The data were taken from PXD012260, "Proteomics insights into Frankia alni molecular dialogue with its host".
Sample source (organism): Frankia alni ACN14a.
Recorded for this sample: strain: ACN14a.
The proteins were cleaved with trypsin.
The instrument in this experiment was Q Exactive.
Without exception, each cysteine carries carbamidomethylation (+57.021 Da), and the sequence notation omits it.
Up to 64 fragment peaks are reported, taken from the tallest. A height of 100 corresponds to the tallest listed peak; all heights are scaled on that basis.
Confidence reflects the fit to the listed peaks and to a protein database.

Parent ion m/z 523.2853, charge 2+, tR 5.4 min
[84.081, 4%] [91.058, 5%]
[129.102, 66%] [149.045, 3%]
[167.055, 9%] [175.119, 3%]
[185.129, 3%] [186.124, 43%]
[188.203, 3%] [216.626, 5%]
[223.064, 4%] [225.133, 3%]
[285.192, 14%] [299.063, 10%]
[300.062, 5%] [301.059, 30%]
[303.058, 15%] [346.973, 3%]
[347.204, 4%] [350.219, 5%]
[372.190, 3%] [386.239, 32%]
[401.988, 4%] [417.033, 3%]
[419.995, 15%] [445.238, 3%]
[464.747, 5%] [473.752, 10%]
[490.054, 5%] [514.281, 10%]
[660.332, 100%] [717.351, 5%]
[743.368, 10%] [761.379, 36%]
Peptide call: VGKTPSETAR, 0.99
Mods: none
Molecular formula: C43H76N14O16
Calculated mass: 1044.5564 Da
Intensity explained: 72%
Protein match: Succinate--CoA ligase [ADP-forming] subunit alpha (sucD, Q0RRJ9)
Protein positions: 272-281
Protein's organism: Frankia alni
Precursor neutral mass: 1044.556 Da
Residues whose order the peaks leave open: P5-E7, T8-A9
Ion assignments: 175.119 is y(1), 347.204 is y(3), 660.332 is y(6), 761.379 is y(7), 445.238 is y(8)^2+, 473.752 is y(9)^2+, 285.192 is b(3), 386.239 is b(4), 743.368 is y(7)-H2O, 372.190 is y(7)-H2O^2+, 464.747 is y(9)-H2O^2+, 129.102 is a(2), 514.281 is prec-H2O^2+, 186.124 is int(GK), 84.081 is immonium K-NH3